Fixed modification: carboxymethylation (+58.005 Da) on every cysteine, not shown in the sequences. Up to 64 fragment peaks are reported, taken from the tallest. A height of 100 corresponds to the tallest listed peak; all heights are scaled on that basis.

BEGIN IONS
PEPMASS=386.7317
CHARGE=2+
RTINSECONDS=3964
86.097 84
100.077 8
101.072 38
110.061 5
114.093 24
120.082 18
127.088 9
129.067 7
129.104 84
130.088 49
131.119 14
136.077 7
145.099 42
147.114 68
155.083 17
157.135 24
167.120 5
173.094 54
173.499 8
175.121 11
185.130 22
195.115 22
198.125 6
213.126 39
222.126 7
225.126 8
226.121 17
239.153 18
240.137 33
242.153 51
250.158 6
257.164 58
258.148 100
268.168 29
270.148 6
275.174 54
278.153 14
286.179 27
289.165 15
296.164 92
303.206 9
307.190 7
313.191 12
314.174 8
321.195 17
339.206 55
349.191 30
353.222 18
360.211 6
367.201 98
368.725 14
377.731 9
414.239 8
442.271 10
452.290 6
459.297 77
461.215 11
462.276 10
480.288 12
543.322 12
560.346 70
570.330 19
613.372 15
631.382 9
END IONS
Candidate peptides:
#1 (+27.99)-LATALQK | good
Modifications: formylation on the N-terminus; Monoisotopic mass: 771.4491 Da; Precursor mass error: -0.3 ppm; Cleavages seen: 5 of 6; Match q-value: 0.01; Observed mass: 771.449 Da; Order taken from the database: A4-L5
Fragment matches: y(1) = 147.11, y(2) = 275.17, y(4) = 459.30, y(5) = 560.35, y(6) = 631.38, b(2) = 213.13, b(3) = 314.17, y(1)-H2O = 129.10, y(1)-NH3 = 130.09, y(2)-H2O = 257.16, y(2)-NH3 = 258.15, y(4)-NH3 = 442.27, y(5)-NH3 = 543.32, y(6)-H2O = 613.37, y(6)-H2O++ = 307.19, b(2)-H2O = 195.12, b(3)-H2O = 296.16, b(4)-H2O = 367.20, b(5)-H2O = 480.29, a(1) = 114.09, a(2) = 185.13, a(3) = 286.18, precursor-H2O++ = 377.73, AT-CO internal = 145.10, AT-H2O internal = 155.08, AT internal = 173.09, LQ internal = 242.15, ALQ internal = 313.19, TALQ internal = 414.24, imm L/I = 86.10, imm Q = 101.07

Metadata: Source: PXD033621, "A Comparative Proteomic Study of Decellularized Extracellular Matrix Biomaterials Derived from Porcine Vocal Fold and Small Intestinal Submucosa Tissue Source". The sample was taken from Sus scrofa. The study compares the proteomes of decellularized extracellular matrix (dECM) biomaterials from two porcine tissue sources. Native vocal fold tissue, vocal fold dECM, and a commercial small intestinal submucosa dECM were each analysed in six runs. Sample conditions: material: small intestinal submucosa; treatment: decellularized (commercial). The proteins had been digested by trypsin. The mass spectrometer used for acquisition was Orbitrap Fusion.